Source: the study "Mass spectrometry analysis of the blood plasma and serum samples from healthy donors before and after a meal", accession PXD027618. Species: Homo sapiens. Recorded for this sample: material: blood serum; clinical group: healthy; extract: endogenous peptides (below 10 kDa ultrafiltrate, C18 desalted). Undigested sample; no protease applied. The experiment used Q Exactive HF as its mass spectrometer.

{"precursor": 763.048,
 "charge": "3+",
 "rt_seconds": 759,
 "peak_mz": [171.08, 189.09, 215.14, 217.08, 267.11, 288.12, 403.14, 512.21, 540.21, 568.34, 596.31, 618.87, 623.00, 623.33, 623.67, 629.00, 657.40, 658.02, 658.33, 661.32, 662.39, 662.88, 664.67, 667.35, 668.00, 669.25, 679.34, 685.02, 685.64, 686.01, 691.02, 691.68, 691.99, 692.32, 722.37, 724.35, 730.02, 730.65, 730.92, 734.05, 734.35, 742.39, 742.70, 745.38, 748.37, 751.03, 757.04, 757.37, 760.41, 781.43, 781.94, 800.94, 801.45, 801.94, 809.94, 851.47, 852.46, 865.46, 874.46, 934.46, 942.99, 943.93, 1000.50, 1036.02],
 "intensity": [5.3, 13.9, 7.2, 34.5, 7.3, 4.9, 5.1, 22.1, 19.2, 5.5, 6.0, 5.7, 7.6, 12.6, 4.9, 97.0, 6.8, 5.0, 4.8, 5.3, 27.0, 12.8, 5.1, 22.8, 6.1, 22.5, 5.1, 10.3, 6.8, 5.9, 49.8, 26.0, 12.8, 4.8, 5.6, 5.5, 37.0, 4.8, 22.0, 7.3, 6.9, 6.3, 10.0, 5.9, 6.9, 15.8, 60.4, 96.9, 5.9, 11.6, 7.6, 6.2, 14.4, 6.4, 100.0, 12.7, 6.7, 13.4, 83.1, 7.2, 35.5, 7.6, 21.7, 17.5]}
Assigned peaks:
* 215.14 = y2+
* 657.40 = y6+
* 851.47 = y8+
* 568.34 = y10++
* 618.87 = y11++
* 662.39 = y12++
* 730.92 = y13++
* 781.43 = y14++
* 809.94 = y15++
* 874.46 = y16++
* 942.99 = y17++
* 1000.50 = y18++
* 1036.02 = y19++
* 691.02 = y19+++
* 217.08 = b2+
* 288.12 = b3+
* 403.14 = b4+
* 540.21 = b5+
* 669.25 = b6+
* 800.94 = y15-H2O++
* 801.45 = y15-NH3++
* 865.46 = y16-H2O++
* 189.09 = a2+
* 512.21 = a5+
* 757.04 = precursor-H2O+++
* 757.37 = precursor-NH3+++
* 267.11 = int(HE)
Call: SEADHEGTHSTKRGHAKSRPV 99%
Elemental formula: C93H151N35O33 | Theoretical neutral mass: 2286.1214 Da | Intensity explained: 63% | Cleavages seen: 13 of 20 | Protein match: Fibrinogen alpha chain (FGA, P02671) | Organism: Homo sapiens | Order not shown by the fragments: S1-E2, K12-R13, G14-H15, A16-R19, P20-V21